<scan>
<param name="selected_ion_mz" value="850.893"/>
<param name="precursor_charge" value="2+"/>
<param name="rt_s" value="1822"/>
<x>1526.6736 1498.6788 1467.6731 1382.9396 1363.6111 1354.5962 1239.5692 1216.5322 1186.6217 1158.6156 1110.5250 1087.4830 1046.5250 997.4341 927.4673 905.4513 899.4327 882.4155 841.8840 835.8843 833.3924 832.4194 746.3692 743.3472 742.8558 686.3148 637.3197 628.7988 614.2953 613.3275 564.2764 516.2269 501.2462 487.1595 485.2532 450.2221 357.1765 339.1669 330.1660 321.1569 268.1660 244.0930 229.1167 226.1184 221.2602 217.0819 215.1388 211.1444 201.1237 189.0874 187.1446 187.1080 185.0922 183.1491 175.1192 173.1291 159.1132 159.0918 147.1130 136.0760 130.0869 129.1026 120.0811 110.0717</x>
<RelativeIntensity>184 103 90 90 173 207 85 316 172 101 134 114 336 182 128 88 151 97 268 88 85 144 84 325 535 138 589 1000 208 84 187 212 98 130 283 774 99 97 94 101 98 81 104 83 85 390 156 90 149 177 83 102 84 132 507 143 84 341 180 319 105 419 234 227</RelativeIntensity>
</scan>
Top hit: SELDELDREEFYR
ID confidence: 0.99
Other contenders: -
Formula: C73H109N19O28 | Bond coverage: 10 of 12 | Measured neutral mass: 1699.771 Da
Interpreted peaks:
y9(2+) 628.80
y6(2+) 450.22
y11(2+) 742.86
y1 175.12
b2 217.08
y5 743.35
imm(Y) 136.08
b10 1216.53
y3 485.25
precursor-18(2+) 841.88
imm(F) 120.08
y4 614.30
y10-17 1354.60
y8(2+) 564.28
b12 1526.67
y7-17 997.43
a2 189.09
b11 1363.61
y6 899.43
int(LD-28) 201.12
y10(2+) 686.31
y8-17 1110.53
b9 1087.48
int(LD) 229.12
a12 1498.68
y2-17 321.16
y6-17 882.42
b3 330.17
y11-17 1467.67
y9-17 1239.57

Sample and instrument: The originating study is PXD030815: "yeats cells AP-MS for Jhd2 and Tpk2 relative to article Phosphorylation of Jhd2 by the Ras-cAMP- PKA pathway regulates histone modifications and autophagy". Sample: Saccharomyces cerevisiae. Yeast grown in YPD to OD600 1.0; bead-beater lysis; anti-FLAG or IgG bead pull-down of tagged bait; on-bead reduction, alkylation, trypsin digestion; C18 desalting; nanoLC (PepMap C18, 70 min gradient) on Q Exactive HF, DDA; Proteome Discoverer search with phosphosites. Sample conditions: material: affinity-purified protein complexes from cell lysate; medium: YPD rich medium; time: grown to OD600 1.0; extract: anti-FLAG or IgG bead affinity purification, on-bead trypsin digest. Digestion protease: trypsin. MS instrument: Q Exactive HF | fragmentation: HCD.